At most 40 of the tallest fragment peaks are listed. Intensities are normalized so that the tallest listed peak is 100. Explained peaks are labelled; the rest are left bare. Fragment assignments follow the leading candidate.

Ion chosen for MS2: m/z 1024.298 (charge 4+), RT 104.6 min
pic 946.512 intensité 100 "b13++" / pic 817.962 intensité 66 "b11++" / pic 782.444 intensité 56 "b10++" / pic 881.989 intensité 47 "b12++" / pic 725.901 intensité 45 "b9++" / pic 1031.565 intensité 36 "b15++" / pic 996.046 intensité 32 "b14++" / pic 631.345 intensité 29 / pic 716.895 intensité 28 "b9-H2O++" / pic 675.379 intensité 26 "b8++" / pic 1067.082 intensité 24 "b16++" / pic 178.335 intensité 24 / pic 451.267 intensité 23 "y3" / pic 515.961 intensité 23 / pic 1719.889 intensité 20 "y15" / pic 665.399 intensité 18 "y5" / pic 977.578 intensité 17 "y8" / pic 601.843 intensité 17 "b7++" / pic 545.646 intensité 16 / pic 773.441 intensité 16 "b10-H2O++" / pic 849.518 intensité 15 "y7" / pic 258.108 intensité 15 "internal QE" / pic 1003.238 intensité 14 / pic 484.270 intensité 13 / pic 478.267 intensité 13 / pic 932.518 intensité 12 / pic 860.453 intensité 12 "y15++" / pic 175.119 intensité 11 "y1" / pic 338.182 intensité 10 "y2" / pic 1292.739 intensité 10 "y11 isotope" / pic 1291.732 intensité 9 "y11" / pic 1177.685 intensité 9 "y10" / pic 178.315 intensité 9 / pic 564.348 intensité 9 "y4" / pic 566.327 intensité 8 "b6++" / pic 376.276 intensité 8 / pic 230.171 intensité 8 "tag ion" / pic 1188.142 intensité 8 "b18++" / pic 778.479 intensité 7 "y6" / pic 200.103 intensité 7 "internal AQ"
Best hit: [TMT6plex]-TGK[TMT6plex]QEEAFTLAQEVAALEPTDDNSLQALTILYR
Confidence: 0.99
Molecular formula: C175[13C]8H295N43[15N]2O60
Theoretical neutral mass: 4093.1625 Da
Matched intensity: 81%
Bonds covered: 22 of 32
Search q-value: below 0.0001
Protein match: N-alpha-acetyltransferase 25, NatB auxiliary subunit (NAA25, Q14CX7)
Protein positions: 58-90
Neutral mass: 4093.163 Da

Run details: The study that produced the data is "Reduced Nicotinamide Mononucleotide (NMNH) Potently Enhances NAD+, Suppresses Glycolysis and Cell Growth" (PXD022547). The sample was prepared from Homo sapiens. Experimental condition: material: cultured cells. The proteins had been digested by trypsin. Mass spectrometer: Orbitrap Fusion Lumos. Fragmentation method: HCD.